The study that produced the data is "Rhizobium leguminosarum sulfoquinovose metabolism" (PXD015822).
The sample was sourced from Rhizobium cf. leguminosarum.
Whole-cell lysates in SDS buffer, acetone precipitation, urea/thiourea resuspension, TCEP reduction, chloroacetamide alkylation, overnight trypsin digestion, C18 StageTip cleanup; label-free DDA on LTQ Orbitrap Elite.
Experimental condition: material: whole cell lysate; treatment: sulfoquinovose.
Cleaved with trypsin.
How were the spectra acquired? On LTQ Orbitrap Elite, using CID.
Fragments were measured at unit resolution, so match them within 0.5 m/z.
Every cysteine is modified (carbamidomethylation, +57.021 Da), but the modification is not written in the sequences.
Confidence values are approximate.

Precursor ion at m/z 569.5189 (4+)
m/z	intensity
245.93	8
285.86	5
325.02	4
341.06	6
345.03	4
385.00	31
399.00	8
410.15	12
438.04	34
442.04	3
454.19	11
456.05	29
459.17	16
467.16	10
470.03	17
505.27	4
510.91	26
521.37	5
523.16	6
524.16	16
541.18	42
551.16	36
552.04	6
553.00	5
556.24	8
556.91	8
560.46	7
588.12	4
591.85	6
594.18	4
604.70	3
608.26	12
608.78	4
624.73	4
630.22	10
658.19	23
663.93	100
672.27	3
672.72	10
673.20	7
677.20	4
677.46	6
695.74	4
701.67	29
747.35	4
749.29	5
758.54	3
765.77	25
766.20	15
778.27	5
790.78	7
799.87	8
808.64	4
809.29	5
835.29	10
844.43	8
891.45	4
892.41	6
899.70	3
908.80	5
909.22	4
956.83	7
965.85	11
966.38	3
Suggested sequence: DGLTDAFHGYHMGITAENVAR
Match probability: 99%
Share of listed intensity explained: 23%; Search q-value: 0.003; Precursor neutral mass: 2274.046 Da; Residues the ladder does not order: D1-L3, T4-H11, M12-I14, T15-A16, A20-R21
Ions assigned: y2+ (245.93), y4+ (459.17), y18+++ (663.93), b11++ (608.26), b14++ (758.54), b16++ (844.43), b18++ (965.85), b16-H2O++ (835.29)